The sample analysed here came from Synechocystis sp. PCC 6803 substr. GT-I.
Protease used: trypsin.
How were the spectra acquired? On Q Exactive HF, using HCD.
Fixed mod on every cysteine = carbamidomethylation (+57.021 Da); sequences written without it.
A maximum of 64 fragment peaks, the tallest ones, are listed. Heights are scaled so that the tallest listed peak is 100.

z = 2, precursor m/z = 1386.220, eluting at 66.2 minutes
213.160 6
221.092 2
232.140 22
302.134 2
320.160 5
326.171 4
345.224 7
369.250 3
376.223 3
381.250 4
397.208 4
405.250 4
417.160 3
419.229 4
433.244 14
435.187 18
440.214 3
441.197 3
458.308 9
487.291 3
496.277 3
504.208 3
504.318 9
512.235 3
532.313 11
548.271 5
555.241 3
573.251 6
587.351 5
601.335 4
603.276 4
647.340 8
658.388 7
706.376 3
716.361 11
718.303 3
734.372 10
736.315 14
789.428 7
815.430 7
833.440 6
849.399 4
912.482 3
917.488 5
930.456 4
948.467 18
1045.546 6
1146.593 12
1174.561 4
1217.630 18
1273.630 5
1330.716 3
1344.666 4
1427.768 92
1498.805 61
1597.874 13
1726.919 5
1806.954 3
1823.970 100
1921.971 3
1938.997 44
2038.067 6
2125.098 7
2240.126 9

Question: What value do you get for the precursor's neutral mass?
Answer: 2770.425 Da; that is (m/z − 1.00728) times 2.

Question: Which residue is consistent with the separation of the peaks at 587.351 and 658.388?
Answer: Gap: 71.037 | Match: alanine (A) | Residue mass: 71.037

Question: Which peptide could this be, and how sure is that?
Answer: VLYGVDSVDPEVAPIATQQMAELIGR
ID confidence: almost certain

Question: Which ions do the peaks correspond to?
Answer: y2 232.140; y3 345.224; y4 458.308; y5 587.351; y6 658.388; y7 789.428; y8 917.488; y9 1045.546; y10 1146.593; y11 1217.630; y12 1330.716; y13 1427.768; y14 1498.805; y15 1597.874; y17 1823.970; y17²⁺ 912.482; y18 1938.997; y19 2038.067; y20 2125.098; y21 2240.126; b2 213.160; b3 376.223; b4 433.244; b5 532.313; b6 647.340; b7 734.372; b8 833.440; b9 948.467; b11 1174.561; b12 1273.630; b13 1344.666; y17-NH3 1806.954; y18-NH3 1921.971; b7-H2O 716.361; b8-H2O 815.430; b9-H2O 930.456; a4 405.250; a5 504.318; a7 706.376; int YG 221.092; int VDS 302.134; int YGV 320.160; int PEV 326.171; int VAPI 381.250; int PEVA 397.208; int DSVD 417.160; int YGVD 435.187; int VDPE 441.197

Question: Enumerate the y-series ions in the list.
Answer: y2, y3, y4, y5, y6, y7, y8, y9, y10, y11, y12, y13, y14, y15, y17, y18, y19, y20 and y21.

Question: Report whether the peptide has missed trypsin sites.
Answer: Zero missed sites.

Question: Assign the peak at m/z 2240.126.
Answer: Ion: y21. m/z: 2240.126. Corresponds to the last 21 residues (DSVDPEVAPIATQQMAELIGR), charge 1+.